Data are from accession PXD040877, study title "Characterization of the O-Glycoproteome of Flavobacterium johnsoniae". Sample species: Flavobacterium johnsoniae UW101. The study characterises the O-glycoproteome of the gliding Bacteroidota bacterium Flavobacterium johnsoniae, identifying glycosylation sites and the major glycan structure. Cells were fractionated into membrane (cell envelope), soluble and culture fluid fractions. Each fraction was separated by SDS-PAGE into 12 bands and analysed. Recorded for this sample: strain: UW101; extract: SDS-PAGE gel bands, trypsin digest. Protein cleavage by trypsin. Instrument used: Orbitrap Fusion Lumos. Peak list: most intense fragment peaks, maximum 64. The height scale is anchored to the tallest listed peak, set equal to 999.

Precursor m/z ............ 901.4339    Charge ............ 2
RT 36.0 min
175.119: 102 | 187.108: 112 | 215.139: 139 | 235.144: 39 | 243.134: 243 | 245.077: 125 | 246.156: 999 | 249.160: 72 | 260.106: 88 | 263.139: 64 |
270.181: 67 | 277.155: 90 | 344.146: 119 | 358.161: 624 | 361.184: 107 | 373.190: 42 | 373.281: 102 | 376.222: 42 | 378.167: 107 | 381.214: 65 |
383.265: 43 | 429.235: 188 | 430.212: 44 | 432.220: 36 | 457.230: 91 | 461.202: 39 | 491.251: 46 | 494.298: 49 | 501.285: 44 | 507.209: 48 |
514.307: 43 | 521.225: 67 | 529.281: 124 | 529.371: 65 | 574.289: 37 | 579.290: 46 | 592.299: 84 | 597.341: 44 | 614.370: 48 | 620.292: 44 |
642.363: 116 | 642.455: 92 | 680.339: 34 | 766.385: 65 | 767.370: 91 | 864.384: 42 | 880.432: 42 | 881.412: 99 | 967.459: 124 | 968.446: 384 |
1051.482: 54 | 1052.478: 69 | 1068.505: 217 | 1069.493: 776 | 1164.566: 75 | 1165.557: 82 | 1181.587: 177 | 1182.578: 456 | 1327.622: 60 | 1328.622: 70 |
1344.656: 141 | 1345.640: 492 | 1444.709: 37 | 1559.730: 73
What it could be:
* LEDVYLTSNSTFAN[+0.9840]AR (near certain)
Elemental formula: C78H120N20O29; Calculated mass: 1800.8530 Da; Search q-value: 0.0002; Protein: Peptidase family M4, thermolysin (Fjoh_0886, A5FLJ5); Organism: Flavobacterium johnsoniae; Measured neutral mass: 1800.853 Da
Matched peaks:
y1 175.119
y2 246.156
y3 361.184
y4 432.220
y5 579.290
y6 680.339
y7 767.370
y8 881.412
y9 968.446
y10 1069.493
y11 1182.578
y12 1345.640
y13 1444.709
y14 1559.730
b2 243.134
b3 358.161
b4 457.230
b5 620.292
y8-NH3 864.384
y10-H2O 1051.482
y11-H2O 1164.566
y11-NH3 1165.557
y12-H2O 1327.622
y12-NH3 1328.622
a2 215.139
a4 429.235
a5 592.299
int. VY-CO 235.144
int. ED 245.077
int. YL-CO 249.160
int. VY 263.139
int. YL 277.155
int. EDV 344.146
int. VYL 376.222
int. DVY 378.167
int. DVYL 491.251
int. EDVY 507.209
y10-H2O M+1 1052.478